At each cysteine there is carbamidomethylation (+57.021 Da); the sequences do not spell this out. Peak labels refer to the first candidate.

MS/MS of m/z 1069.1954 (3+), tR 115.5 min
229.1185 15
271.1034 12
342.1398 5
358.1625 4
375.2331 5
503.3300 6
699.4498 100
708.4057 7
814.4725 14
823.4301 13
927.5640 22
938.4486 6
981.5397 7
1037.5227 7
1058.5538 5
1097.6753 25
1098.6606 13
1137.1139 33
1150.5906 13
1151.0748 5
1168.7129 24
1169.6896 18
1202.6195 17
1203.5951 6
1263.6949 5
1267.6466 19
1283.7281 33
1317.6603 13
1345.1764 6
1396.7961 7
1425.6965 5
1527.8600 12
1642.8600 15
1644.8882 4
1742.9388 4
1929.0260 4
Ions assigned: 375.2331 [y_3]; 503.3300 [y_4]; 699.4498 [y_6]; 814.4725 [y_7]; 927.5640 [y_8]; 1097.6753 [y_10]; 1168.7129 [y_11]; 1283.7281 [y_12]; 1396.7961 [y_13]; 1527.8600 [y_14]; 1642.8600 [y_15]; 271.1034 [b_3-18]; 342.1398 [b_4-18]
Proposed sequence: NSSAGTGFNAANGEWVDMIDAGIIDPVKVTR (0.90)
PTMs: none
Chemical formula: C138H217N39O47S
Calculated monoisotopic mass: 3204.5510 Da
Matched intensity: 55%
Protein: Chaperonin GroEL (groEL, Q8CWW6)
Position in protein: 468-498
Neutral mass: 3204.564 Da
Order not shown by the fragments: N1-V16, G22-I23, P26-V27, V29-R31
Probably co-isolated: VEENTTEMPVDITNRDVILVDDVLYTGR/3 at m/z 1069.54, with 229.1185 [b_2]; 358.1625 [b_3]; 708.4057 [y_6]; 823.4301 [y_7]; 1037.5227 [y_9]; 1263.6949 [y_11]

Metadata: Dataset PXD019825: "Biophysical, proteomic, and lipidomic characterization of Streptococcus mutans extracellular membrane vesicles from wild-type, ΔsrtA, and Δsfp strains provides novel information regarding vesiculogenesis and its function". This sample is of Streptococcus mutans serotype C origin. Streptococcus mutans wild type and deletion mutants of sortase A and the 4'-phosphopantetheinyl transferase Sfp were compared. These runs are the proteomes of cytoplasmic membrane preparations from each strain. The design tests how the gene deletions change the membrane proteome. Conditions of this sample: material: cytoplasmic membrane; medium: Terleckyj defined medium; genotype: sfp deletion. enzyme=trypsin. MS instrument: Q Exactive HF.